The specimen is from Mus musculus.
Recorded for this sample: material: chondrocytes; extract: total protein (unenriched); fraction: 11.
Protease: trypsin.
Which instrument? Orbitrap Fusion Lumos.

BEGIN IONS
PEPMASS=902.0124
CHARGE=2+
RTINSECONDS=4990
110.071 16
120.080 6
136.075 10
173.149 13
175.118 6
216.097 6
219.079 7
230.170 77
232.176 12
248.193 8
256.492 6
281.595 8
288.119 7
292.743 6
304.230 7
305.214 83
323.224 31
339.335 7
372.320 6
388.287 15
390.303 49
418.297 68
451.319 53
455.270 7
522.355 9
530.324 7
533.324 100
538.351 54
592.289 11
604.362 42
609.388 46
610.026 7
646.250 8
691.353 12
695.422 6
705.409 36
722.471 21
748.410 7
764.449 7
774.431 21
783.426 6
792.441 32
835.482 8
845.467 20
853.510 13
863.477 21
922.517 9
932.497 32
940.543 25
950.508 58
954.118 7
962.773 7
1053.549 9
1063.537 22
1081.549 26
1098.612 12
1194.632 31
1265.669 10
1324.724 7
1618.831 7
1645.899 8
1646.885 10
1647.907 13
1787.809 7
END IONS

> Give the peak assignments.
451.319 -> y1, 538.351 -> y2, 609.388 -> y3, 722.471 -> y4, 853.510 -> y5, 940.543 -> y6, 1098.612 -> y8, 418.297 -> b1, 533.324 -> b2, 604.362 -> b3, 705.409 -> b4, 792.441 -> b5, 863.477 -> b6, 950.508 -> b7, 1081.549 -> b8, 1194.632 -> b9, 1265.669 -> b10, 774.431 -> b5-H2O, 845.467 -> b6-H2O, 932.497 -> b7-H2O, 1063.537 -> b8-H2O, 390.303 -> a1, 764.449 -> a5, 835.482 -> a6, 922.517 -> a7, 1053.549 -> a8, 219.079 -> SM internal, 288.119 -> DAT internal, 305.214 -> cleaved tag

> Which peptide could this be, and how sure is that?
[+304.2071]-IDATSASMLASK[+304.2071]
Confidence: 99%

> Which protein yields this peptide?
Protein disulfide-isomerase A4 (Pdia4, P08003), residues 113 to 124.

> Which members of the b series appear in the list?
b1, b2, b3, b4, b5, b6, b7, b8, b9 and b10.

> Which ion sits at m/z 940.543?
m/z 940.543, ion y6, the last 6 residues (SMLASK), charge 1+.